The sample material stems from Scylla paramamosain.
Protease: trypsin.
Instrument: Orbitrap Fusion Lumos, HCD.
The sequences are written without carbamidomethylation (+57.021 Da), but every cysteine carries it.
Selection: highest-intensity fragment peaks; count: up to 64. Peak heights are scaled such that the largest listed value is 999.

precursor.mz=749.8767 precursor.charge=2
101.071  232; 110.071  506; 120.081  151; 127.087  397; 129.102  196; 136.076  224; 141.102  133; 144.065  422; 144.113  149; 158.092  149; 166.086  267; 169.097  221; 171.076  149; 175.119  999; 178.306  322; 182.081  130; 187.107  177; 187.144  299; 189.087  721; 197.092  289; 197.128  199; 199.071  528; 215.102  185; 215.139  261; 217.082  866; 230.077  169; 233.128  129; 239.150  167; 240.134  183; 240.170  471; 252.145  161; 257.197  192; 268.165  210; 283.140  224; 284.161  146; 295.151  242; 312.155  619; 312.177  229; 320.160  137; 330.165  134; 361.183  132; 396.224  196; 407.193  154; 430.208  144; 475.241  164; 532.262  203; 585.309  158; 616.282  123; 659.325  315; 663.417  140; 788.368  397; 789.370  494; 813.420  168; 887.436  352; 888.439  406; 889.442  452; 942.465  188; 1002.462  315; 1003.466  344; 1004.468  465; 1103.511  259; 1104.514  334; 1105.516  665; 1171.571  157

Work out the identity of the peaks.
mz,ion
101.071,Imm-Q
110.071,Imm-H
144.065,b1
158.092,y1-NH3
175.119,y1
187.107,a2
197.092,b2-H2O
215.102,b2
585.309,y5
813.420,y7
942.465,y8
1171.571,y10

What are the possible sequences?
(ac)-TALTQEEVATHTR
Confidence: 98%

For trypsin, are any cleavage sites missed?
No.

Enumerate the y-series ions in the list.
y1, y5, y7, y8 and y10.

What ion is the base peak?
For m/z 175.119, the assignment is y1: the last residue (R), charge 1+.

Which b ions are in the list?
b1 and b2.